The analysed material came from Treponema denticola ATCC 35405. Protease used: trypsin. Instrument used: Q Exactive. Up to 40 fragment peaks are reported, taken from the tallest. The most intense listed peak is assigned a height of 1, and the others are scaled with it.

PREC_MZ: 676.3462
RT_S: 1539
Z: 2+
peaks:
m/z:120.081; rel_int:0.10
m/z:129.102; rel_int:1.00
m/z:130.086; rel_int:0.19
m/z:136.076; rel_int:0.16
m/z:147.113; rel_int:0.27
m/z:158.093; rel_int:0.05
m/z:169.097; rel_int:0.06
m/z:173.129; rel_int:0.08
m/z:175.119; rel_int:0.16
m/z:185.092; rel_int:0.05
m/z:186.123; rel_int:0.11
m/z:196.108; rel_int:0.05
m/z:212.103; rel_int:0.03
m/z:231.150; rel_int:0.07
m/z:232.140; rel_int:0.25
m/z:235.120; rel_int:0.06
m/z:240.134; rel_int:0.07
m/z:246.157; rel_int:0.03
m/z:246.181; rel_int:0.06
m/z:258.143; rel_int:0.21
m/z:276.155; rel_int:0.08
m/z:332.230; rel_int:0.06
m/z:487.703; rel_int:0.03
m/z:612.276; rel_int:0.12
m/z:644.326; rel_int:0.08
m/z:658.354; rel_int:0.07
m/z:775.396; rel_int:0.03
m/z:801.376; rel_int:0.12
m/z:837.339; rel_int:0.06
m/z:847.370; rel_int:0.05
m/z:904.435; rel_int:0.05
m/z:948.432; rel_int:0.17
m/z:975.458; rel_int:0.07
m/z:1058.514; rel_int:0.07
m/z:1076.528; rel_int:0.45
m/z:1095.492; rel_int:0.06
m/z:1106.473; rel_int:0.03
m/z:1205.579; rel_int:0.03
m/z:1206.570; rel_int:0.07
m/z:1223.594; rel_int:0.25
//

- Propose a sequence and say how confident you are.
  KFTAERVEDEK, very high, 99%

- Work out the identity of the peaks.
  120.081 imm(F); 129.102 y1-H2O; 130.086 y1-NH3; 147.113 y1; 258.143 y2-H2O; 276.155 y2; 775.396 y6; 904.435 y7; 1058.514 b9-H2O; 1076.528 b9; 1205.579 b10; 1206.570 y10-NH3; 1223.594 y10